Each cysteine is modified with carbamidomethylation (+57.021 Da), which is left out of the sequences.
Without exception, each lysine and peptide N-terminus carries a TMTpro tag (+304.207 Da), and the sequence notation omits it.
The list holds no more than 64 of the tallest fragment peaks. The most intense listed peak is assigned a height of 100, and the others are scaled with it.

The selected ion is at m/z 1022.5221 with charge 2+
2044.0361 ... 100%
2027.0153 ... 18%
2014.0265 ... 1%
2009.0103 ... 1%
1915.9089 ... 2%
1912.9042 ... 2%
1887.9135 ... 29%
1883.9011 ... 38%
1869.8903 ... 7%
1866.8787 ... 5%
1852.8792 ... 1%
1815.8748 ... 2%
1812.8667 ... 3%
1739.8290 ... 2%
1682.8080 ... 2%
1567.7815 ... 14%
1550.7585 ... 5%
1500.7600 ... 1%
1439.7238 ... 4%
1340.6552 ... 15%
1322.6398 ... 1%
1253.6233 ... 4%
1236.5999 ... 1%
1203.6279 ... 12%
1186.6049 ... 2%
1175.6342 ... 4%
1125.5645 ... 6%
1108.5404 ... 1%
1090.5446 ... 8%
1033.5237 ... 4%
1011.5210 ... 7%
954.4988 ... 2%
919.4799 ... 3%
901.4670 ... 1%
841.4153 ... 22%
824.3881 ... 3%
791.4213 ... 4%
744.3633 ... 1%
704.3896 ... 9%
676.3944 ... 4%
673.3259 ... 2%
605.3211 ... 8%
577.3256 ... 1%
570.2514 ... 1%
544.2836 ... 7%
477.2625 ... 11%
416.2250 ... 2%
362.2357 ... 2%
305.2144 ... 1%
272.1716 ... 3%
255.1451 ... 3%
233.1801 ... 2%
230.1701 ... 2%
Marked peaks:
| m/z | ion |
|---|---|
| 272.1716 | y2 |
| 416.2250 | y4 |
| 544.2836 | y5 |
| 673.3259 | y6 |
| 744.3633 | y7 |
| 841.4153 | y8 |
| 954.4988 | y9 |
| 1011.5210 | y10 |
| 1125.5645 | y11 |
| 1253.6233 | y12 |
| 1340.6552 | y13 |
| 1439.7238 | y14 |
| 1567.7815 | y15 |
| 1682.8080 | y16 |
| 362.2357 | b1 |
| 477.2625 | b2 |
| 605.3211 | b3 |
| 704.3896 | b4 |
| 791.4213 | b5 |
| 919.4799 | b6 |
| 1033.5237 | b7 |
| 1090.5446 | b8 |
| 1203.6279 | b9 |
| 1500.7600 | b12 |
| 255.1451 | y2-NH3 |
| 824.3881 | y8-NH3 |
| 1108.5404 | y11-NH3 |
| 1236.5999 | y12-NH3 |
| 1322.6398 | y13-H2O |
| 1550.7585 | y15-NH3 |
| 901.4670 | b6-H2O |
| 1186.6049 | b9-NH3 |
| 577.3256 | a3 |
| 676.3944 | a4 |
| 1175.6342 | a9 |
| 2044.0361 | precursor |
| 570.2514 | int(PAEQGS) |
| 305.2144 | intact tag |
Suggested sequence: GDQVSQNGLPAEQGSPR
Confidence: secure
Formula: C78[13C]7H139N25[15N]2O31
Calculated monoisotopic mass: 2043.0306 Da
Precursor error: -0.5 ppm
Share of listed intensity explained: 71%
Neutral mass: 2043.030 Da
Order not shown by the fragments: G14-S15, P16-R17

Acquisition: This one is from Rattus norvegicus. Sample details: material: hippocampus; time: aged (70 weeks old at start); tmt mix: ethanol gavage and water gavage rats; fraction: 10. Digestion protease: trypsin. The mass spectrometer used for acquisition was Q Exactive HF.